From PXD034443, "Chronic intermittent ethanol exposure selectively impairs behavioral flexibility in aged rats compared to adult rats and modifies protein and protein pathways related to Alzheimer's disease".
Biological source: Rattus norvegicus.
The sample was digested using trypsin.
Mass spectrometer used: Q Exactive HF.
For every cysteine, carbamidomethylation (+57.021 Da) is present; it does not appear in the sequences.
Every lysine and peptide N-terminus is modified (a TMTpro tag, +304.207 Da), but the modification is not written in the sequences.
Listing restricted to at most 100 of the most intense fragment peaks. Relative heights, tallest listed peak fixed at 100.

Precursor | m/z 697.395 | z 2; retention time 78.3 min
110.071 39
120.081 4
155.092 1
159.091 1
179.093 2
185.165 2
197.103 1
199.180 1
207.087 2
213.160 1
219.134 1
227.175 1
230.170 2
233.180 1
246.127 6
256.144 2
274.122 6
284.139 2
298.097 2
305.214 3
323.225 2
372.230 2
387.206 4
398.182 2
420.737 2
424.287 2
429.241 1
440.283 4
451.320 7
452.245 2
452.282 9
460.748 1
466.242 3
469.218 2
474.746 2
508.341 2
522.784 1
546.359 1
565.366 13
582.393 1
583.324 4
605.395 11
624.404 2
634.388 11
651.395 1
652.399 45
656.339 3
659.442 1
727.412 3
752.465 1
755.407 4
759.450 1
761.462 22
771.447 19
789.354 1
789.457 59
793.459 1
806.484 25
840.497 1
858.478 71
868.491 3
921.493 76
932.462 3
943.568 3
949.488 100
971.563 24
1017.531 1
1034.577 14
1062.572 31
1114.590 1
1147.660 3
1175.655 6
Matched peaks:
ion	m/z
y2	219.134
b1	452.282
b2	565.366
b3	652.399
b4	789.457
b5	949.488
b6	1062.572
b7	1175.655
b3-H2O	634.388
b4-H2O	771.447
b5-H2O(2+)	466.242
b6-H2O(2+)	522.784
a1	424.287
a3	624.404
a4	761.462
a5	921.493
a6	1034.577
a7	1147.660
LV-CO internal	185.165
LL-CO internal	199.180
LV internal	213.160
LL internal	227.175
CL-CO internal	246.127
CL internal	274.122
HC internal	298.097
CLL internal	387.206
imm H	110.071
imm F	120.081
intact tag	305.214
Sequence: FLSHCLLVT
Estimated confidence: confident, 99%
Other possibilities: none
Formula: C58[13C]7H105N13[15N]2O16S | Calculated monoisotopic mass: 1392.7760 Da | Bond coverage: 7 of 8 | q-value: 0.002 | Precursor neutral mass: 1392.775 Da | Residues the ladder does not order: V8-T9